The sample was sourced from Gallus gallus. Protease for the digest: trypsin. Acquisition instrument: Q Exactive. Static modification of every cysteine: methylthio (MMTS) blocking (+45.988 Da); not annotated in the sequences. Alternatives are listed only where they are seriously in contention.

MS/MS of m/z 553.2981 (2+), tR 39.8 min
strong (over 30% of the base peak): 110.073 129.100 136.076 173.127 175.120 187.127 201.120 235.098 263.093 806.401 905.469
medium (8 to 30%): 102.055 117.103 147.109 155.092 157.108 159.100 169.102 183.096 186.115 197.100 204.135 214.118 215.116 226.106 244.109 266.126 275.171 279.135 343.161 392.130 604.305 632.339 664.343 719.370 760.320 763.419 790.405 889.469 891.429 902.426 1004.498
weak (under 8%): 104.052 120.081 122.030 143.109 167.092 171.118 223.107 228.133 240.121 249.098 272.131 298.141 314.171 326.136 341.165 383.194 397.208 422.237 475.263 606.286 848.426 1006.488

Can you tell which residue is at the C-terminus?
Arginine, R.

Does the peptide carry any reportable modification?
No, none to report.

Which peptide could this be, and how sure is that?
TVVSSGTLADR (secure, 99%)

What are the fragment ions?
157.108: y1-H2O
173.127: a2
175.120: y1
632.339: y6
719.370: y7
806.401: y8
905.469: y9
Probably co-isolated: VNEVNQFAGK [z=2] - y2 204.135, b2 214.118, y3 275.171, b3 343.161, y4 422.237, y6 664.343